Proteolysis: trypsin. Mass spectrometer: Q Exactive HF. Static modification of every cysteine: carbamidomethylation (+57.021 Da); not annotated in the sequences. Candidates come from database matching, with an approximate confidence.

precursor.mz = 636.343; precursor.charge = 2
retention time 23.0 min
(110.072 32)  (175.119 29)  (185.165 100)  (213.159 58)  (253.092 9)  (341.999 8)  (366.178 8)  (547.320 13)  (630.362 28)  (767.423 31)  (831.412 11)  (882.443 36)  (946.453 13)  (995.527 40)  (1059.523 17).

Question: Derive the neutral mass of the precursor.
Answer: Evaluating 2 × (m/z − 1.00728) gives 1270.671 Da.

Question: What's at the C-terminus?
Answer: Residue: arginine (R).

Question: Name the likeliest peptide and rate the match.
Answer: VILDHM[Oxidation]ASLTR [almost certain]

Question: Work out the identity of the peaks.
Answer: a2 185.165, b2 213.159, y9-CH4SO 995.527, y8-CH4SO 882.443, imm. H 110.072, y1 175.119, y9 1059.523, y5 547.320, y7 831.412, int DH 253.092, int LDH 366.178

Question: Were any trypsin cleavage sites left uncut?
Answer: Count: 0.